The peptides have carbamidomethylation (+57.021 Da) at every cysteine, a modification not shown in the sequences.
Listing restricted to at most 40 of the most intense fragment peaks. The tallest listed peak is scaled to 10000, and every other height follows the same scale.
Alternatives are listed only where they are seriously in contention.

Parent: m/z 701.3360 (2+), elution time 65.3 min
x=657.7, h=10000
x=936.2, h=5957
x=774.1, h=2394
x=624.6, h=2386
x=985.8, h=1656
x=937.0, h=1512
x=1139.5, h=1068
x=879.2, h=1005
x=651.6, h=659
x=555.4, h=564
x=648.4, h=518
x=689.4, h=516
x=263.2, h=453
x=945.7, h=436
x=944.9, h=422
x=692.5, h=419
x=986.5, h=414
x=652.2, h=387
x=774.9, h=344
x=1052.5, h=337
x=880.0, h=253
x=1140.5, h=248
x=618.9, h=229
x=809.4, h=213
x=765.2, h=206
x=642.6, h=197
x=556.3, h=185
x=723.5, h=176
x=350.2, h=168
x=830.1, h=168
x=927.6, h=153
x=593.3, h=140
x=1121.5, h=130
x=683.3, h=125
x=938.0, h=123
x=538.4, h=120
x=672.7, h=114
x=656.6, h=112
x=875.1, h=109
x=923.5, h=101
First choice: NTHITELNESPF [secure]
Molecular formula: C61H92N16O22 | Share of listed intensity explained: 29% | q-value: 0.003 | From protein: Leucine-rich repeat-containing protein 15 (LRRC15, Q8TF66) | Protein positions: 62-73 | Protein's organism: Homo sapiens | Order not shown by the fragments: N1-I4, T5-L7
Marked peaks:
y2: 263.2
y3: 350.2
y5: 593.3
b11++: 618.9
y6-NH3: 689.4
parent-H2O++: 692.5
b7: 809.4
b8: 923.5
y8: 936.2
b9: 1052.5
b10-H2O: 1121.5
b10: 1139.5
b10 isotope: 1140.5

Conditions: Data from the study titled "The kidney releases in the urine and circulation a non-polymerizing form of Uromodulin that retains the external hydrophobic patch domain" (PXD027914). Biological source: Homo sapiens. Sample details: method: Orbitrap Fusion Lumos, chymotrypsin digest, CID. Digested with chymotrypsin. Fragmentation: CID. Fragments were measured at unit resolution, so match them within 0.5 m/z.